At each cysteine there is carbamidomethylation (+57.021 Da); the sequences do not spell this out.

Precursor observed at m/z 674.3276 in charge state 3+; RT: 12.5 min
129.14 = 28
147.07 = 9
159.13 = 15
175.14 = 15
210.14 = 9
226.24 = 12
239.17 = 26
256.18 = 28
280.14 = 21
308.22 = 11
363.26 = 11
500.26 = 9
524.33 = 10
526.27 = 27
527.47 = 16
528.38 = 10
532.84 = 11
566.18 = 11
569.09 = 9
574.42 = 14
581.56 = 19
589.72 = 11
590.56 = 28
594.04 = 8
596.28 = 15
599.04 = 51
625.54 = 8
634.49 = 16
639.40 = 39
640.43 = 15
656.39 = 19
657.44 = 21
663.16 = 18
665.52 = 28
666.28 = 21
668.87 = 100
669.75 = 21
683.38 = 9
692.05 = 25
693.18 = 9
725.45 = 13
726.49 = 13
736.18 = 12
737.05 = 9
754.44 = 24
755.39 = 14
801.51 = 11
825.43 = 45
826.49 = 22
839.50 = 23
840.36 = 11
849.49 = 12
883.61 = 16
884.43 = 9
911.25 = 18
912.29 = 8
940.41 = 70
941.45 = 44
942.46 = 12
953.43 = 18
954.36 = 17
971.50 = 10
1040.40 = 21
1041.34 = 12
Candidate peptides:
- VRPNEENNKDADLYTSR [0.99]
Mass error: -0.0 ppm
Share of listed intensity explained: 46%
Bonds covered: 11 of 16
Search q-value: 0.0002
Assignments: y1 at 175.14; y4 at 526.27; y5 at 639.40; y6 at 754.44; y7 at 825.43; y8 at 940.41; y15²⁺ at 883.61; b2 at 256.18; b5 at 596.28; b6 at 725.45; b7 at 839.50; b8 at 953.43; b10²⁺ at 599.04; b11²⁺ at 634.49; b12²⁺ at 692.05; b2-NH3 at 239.17; y3 or b6²⁺ at 363.26; y5+i at 640.43; y6+i at 755.39; y7+i at 826.49; b7+i at 840.36; y8+i at 941.45

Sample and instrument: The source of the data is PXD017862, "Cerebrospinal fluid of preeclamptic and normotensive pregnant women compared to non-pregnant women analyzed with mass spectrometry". Sample organism: Homo sapiens. Experimental condition: material: cerebrospinal fluid; clinical group: preeclampsia. The protein sample was treated with trypsin for digestion. Which instrument? Orbitrap Fusion Lumos. Low-resolution MS/MS; allow 0.5 m/z on fragment masses.